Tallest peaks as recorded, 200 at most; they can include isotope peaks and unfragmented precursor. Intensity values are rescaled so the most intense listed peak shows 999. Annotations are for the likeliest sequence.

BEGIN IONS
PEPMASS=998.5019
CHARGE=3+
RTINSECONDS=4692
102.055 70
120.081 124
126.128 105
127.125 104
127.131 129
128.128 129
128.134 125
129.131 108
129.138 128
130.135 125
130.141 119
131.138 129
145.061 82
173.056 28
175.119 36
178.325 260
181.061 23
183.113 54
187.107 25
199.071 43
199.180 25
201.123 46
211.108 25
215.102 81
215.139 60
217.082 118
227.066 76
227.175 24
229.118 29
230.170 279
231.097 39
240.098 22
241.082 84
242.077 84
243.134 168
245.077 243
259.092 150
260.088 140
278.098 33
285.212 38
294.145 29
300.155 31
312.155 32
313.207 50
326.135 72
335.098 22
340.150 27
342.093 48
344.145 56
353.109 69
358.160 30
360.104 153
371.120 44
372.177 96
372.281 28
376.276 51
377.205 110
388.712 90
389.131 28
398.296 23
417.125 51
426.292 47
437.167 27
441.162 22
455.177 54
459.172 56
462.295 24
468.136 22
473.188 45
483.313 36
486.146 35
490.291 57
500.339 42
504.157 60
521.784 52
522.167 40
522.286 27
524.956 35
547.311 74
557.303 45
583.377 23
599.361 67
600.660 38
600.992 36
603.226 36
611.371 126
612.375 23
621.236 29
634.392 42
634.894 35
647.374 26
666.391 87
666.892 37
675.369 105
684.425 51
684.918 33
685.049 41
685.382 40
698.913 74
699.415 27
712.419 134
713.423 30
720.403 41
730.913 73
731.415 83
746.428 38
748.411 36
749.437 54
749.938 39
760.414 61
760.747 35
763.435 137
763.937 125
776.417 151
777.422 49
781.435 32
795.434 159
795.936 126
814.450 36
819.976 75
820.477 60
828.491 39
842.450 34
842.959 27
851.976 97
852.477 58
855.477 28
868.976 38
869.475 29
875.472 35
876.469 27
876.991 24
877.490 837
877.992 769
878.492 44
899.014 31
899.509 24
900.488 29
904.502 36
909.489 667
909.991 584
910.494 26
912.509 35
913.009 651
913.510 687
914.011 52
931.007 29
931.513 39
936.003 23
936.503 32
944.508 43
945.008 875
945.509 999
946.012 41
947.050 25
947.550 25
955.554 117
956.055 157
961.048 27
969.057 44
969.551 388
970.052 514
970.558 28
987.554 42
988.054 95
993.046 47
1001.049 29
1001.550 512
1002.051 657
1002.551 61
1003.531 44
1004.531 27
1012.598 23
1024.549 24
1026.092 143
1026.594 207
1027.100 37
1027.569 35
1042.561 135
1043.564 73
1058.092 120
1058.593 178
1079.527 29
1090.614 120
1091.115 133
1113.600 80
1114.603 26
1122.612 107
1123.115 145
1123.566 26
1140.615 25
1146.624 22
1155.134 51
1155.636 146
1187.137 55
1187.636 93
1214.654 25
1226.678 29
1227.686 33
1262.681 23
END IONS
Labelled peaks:
  278.098 y(3) +DGS
  522.167 y(5) +DE
  621.236 y(6) +V
  377.205 b(1) +[TMT6plex]-M[Oxidation]
  490.291 b(2) +L
  547.311 b(3) +G
  675.369 b(4) +Q
  776.417 b(5) +T
  666.391 b(8)++ +PTK[TMT6plex]
  730.913 b(9)++ +E
  795.434 b(10)++ +E
  851.976 b(11)++ +L
  909.489 b(12)++ +D
  945.008 b(13)++ +A
  1001.550 b(14)++ +I
  1058.092 b(15)++ +I
  1122.612 b(16)++ +E
  1187.137 b(17)++ +E
  145.061 y(2)-H2O
  260.088 y(3)-H2O
  389.131 y(4)-H2O
  504.157 y(5)-H2O
  603.226 y(6)-H2O
  426.292 b(2)-CH4SO
  483.313 b(3)-CH4SO
  611.371 b(4)-CH4SO
  712.419 b(5)-CH4SO
  900.488 b(12)-H2O++
  936.003 b(13)-H2O++
  936.503 b(13)-NH3++
  1113.600 b(16)-H2O++
  462.295 a(2)
  647.374 a(4)
  300.155 internal-TPT
  326.135 internal-EVD-H2O
  340.150 internal-ELD-H2O
  342.093 internal-DED-H2O
  344.145 internal-EVD
  358.160 internal-ELD
  360.104 internal-DED
  372.177 internal-EEL
  417.125 internal-DEDG
  459.172 internal-VDED
  473.188 internal-EEVD
  814.450 internal-PTK[TMT6plex]EE
  102.055 immonium E
  230.170 cleaved tag
  126.128 reporter
  127.125 reporter
  127.131 reporter
  128.128 reporter
  128.134 reporter
  129.131 reporter
  129.138 reporter
  130.135 reporter
  130.141 reporter
  131.138 reporter
  612.375 b(4)-CH4SO iso1
  666.892 b(8)++ iso1
  713.423 b(5)-CH4SO iso1
  731.415 b(9)++ iso1
  777.422 b(5) iso1
  795.936 b(10)++ iso1
  852.477 b(11)++ iso1
  909.991 b(12)++ iso1
  910.494 b(12)++ iso2
  945.509 b(13)++ iso1
  946.012 b(13)++ iso2
  1002.051 b(14)++ iso1
  1002.551 b(14)++ iso2
  1058.593 b(15)++ iso1
  1123.115 b(16)++ iso1
  1187.636 b(17)++ iso1
Plausible peptides:
* [TMT6plex]-M[Oxidation]LGQTPTK[TMT6plex]EELDAIIEEVDEDGS - 99%
Mods: a TMT 6/10/11-plex tag on the N-terminus, oxidation on M1 and a TMT 6/10/11-plex tag on K8
Precursor error: -0.1 ppm
Intensity explained: 48%
Bond coverage: 17 of 22
Protein match: Troponin C, skeletal muscle (Tnnc2, P20801)
Residues: 46-68
Peptide ends: one end was not made by the enzyme
Residues the ladder does not order: P6-K8, D19-E20, D21-S23

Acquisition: organism=Mus musculus. Experimental condition: strain: C57BL/6J; material: quadriceps muscle; extract: TiO2 phosphopeptide enrichment (acetyl-lysine flow-through); sex: male; mixed groups: young, aged, aged + Corylin, pooled reference. The sample was digested using trypsin. Which instrument? Orbitrap Fusion Lumos.